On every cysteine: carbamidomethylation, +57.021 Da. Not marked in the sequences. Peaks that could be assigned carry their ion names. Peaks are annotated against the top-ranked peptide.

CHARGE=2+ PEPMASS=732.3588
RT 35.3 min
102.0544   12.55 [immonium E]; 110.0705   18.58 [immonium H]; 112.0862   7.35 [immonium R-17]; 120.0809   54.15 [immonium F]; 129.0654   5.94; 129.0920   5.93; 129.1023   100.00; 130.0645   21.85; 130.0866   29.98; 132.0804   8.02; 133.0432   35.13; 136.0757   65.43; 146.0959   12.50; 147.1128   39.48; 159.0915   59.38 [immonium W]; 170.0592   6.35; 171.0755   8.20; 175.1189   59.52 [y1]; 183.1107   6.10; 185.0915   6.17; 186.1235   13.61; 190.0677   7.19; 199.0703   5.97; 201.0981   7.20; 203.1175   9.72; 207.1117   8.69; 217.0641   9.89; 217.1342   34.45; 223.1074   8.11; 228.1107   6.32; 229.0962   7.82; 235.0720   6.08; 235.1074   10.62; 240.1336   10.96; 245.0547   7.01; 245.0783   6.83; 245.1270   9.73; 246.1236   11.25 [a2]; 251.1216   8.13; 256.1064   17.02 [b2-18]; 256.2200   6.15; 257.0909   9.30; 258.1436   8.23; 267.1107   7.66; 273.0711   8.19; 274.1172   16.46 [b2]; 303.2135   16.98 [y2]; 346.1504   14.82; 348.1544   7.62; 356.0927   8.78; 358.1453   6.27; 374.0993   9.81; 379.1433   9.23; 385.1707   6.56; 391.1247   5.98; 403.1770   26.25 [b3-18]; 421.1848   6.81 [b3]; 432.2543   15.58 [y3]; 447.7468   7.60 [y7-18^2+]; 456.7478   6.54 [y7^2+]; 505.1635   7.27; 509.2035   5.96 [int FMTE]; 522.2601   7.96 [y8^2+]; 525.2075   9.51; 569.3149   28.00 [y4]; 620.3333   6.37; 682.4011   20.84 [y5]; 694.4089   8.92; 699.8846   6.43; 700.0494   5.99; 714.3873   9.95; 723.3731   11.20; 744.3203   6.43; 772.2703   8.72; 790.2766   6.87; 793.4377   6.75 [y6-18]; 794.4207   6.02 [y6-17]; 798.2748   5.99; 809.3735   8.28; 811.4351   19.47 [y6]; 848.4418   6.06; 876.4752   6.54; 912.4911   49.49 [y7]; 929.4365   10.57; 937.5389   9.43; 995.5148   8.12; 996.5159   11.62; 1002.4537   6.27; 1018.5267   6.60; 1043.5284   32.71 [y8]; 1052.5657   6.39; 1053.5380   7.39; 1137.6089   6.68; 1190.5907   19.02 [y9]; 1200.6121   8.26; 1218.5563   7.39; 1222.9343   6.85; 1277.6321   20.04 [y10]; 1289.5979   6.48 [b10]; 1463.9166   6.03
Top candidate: WSFMTELHEKR
Confidence: secure, 99%
Elemental formula: C66H98N18O18S; Calculated monoisotopic mass: 1462.7027 Da; Error: +0.2 ppm; Intensity explained: 40%; Cleavages seen: 10 of 10; Neutral mass: 1462.703 Da; Residues whose order the peaks leave open: none

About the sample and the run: Recorded for this sample: run type: standard. Fragmentation technique: HCD. Origin: chemical peptide synthesis.